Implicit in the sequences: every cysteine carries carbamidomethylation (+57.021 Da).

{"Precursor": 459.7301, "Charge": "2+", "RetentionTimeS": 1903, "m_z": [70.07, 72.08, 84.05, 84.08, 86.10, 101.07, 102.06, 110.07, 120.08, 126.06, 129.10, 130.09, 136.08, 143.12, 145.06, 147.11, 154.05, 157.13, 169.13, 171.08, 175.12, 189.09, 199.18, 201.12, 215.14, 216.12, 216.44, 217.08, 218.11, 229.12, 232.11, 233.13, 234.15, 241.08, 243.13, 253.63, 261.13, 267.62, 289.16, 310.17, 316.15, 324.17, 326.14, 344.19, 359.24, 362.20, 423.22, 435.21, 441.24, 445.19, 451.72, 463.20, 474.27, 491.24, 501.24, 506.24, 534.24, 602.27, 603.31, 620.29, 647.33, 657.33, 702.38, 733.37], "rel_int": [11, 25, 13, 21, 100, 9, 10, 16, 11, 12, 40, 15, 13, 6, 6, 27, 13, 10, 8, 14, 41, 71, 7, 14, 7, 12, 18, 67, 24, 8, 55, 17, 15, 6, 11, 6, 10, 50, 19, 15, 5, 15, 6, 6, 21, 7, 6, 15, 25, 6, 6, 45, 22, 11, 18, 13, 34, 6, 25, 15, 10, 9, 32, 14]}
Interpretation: SEVEDAIR (confidence 99%)
Modified residues: none
Organism: Mus musculus
Order not shown by the fragments: S1-E2, A6-I7
Interpreted peaks: 86.10 [immonium L/I] | 189.09 [a2] | 217.08 [b2] | 175.12 [y1] | 702.38 [y6] | 603.31 [y5] | 72.08 [immonium V] | 474.27 [y4] | 359.24 [y3] | 84.05 [immonium E-H2O] | 102.06 [immonium E] | 445.19 [b4] | 316.15 [b3]

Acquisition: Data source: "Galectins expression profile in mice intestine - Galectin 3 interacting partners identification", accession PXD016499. This sample is of Mus musculus origin. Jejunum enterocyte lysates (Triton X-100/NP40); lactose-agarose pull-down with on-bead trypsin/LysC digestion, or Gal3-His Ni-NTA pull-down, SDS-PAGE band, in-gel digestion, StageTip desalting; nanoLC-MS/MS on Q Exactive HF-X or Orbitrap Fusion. Recorded for this sample: strain: C57BL/6; material: jejunum enterocytes. Protease used: trypsin. Fragmentation method: HCD.